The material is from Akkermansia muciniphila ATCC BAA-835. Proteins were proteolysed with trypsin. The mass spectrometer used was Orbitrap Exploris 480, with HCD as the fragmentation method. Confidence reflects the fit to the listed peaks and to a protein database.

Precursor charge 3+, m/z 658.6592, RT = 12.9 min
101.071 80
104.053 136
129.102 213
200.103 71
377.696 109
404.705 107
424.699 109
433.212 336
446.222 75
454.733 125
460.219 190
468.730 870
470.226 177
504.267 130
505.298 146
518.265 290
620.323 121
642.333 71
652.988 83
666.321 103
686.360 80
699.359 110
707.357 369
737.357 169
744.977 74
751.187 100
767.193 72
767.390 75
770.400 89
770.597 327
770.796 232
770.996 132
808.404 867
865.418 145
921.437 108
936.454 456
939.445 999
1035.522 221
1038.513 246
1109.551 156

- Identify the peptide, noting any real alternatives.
  DKGHEVAQAVMTSDTKEK
How sure: 99%
Lower-ranked matches: none

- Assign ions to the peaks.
  505.298 y4, 620.323 y5, 707.357 y6, 808.404 y7, 404.705 y7^2+, 939.445 y8, 470.226 y8^2+, 1038.513 y9, 1109.551 y10, 666.321 b6, 737.357 b7, 865.418 b8, 433.212 b8^2+, 936.454 b9, 468.730 b9^2+, 1035.522 b10, 518.265 b10^2+, 129.102 y1-H2O, 921.437 y8-H2O, 424.699 b8-NH3^2+, 460.219 b9-NH3^2+, 652.988 prec-NH3^3+, 200.103 internal AQ, 101.071 immonium Q, 104.053 immonium M

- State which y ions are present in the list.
  y4, y5, y6, y7, y8, y9 and y10.

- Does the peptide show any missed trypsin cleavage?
  2 (after K2 and K16).

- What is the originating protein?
  Arginine biosynthesis bifunctional protein ArgJ (argJ, B2UKZ7), residues 146 to 163.